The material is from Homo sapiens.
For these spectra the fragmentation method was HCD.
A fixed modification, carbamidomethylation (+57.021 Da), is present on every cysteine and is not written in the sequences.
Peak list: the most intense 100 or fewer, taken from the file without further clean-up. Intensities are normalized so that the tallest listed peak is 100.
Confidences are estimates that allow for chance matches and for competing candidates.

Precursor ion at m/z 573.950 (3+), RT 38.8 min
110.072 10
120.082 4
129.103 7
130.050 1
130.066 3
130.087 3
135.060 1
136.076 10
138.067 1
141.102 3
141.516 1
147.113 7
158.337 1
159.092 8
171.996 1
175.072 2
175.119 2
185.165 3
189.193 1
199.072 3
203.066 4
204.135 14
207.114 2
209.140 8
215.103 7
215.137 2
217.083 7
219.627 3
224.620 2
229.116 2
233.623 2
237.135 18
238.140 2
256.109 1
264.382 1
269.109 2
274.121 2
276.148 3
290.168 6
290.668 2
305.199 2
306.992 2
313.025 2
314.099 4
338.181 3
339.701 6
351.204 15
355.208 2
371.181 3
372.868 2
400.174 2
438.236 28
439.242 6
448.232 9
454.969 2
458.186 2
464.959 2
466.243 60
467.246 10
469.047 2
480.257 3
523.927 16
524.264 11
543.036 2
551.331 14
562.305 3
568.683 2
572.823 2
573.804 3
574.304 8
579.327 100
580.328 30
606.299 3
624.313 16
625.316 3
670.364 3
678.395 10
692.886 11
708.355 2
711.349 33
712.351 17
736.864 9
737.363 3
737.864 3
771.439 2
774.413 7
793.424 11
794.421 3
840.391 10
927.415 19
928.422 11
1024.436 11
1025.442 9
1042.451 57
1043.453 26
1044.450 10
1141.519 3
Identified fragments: 579.327 [b5]; 466.243 [b4]; 1042.451 [y9]; 711.349 [y6]; 580.328 [b5 13C]; 438.236 [y4]; 1043.453 [y9 13C]; 927.415 [y8]; 237.135 [b2]; 712.351 [y6 13C]; 624.313 [y5]; 351.204 [y3]; 551.331 [a5]; 204.135 [y2]; 1024.436 [y9-H2O]; 793.424 [b7]; 928.422 [y8 13C]; 467.246 [b4 13C]; 1044.450 [y9 13C2]; 110.072 [Imm-H]; 840.391 [y7]; 678.395 [b6]; 448.232 [b4-H2O]; 1025.442 [y9-H2O 13C]; 159.092 [Imm-W]; 209.140 [a2]; 217.083 [SE internal]; 215.103 [VD internal]; 129.103 [y1-H2O]; 147.113 [y1]; 339.701 [b6(2+)]; 439.242 [y4 13C]; 290.168 [b5(2+)]; 120.082 [Imm-F]; 203.066 [DS internal]; 625.316 [y5 13C]; 1141.519 [y10]; 130.087 [y1-NH3]; 338.181 [b3]; 606.299 [y5-H2O]; 562.305 [b5-NH3]; 794.421 [b7 13C]; 199.072 [SE-H2O internal]; 224.620 [b4-H2O(2+)]; 290.668 [b5(2+) 13C]; 233.623 [b4(2+)]; 274.121 [SW internal]; 175.072 [DS-CO internal]; 238.140 [b2 13C]; 256.109 [SW-H2O internal]
Proposed sequence: HVTQLVDSESWSFGK (prob. 99%)
Modifications: none
Elemental formula: C77H114N20O25
Cleavages seen: 13 of 14
Protein's organism: Homo sapiens
Stretches of unproven order: H1-V2